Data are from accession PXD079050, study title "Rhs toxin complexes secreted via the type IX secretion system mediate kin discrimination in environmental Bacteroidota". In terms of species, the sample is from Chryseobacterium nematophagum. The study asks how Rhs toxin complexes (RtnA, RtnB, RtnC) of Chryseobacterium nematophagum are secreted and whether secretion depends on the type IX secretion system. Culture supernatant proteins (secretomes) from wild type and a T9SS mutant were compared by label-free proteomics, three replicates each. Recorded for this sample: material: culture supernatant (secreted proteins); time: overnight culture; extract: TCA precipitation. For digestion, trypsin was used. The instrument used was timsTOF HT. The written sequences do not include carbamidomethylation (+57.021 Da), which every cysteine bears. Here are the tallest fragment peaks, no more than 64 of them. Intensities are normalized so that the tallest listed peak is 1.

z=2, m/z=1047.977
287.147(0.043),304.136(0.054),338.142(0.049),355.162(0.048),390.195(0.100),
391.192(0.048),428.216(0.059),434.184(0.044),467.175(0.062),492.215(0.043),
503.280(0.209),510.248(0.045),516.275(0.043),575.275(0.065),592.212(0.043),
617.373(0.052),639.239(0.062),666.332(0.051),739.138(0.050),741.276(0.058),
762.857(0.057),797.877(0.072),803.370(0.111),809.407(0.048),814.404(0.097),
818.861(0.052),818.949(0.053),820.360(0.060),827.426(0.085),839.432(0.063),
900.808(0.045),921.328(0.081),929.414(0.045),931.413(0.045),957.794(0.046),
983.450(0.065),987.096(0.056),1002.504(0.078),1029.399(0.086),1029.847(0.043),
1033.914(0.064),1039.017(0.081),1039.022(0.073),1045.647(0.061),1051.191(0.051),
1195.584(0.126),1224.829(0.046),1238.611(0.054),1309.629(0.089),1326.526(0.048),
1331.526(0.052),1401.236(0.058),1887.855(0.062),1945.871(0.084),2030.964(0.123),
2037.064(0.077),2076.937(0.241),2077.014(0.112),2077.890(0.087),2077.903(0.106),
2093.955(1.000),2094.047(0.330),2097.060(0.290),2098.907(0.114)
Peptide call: SFQEM(ox)FNESTDFIINEK
Conf.: 90%
Chemical formula: C92H135N21O33S
Calculated mass: 2093.9252 Da
Matched intensity: 12%
Backbone bonds with an ion: 7 of 16
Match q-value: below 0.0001
Protein's organism: Chryseobacterium nematophagum
Order not shown by the fragments: S1-E4, S9-I13, N15-K17
Fragment matches: [(390.195, "y3"), (492.215, "b4"), (503.280, "y4"), (639.239, "b5"), (1029.399, "b8"), (1195.584, "y10"), (1309.629, "y11")]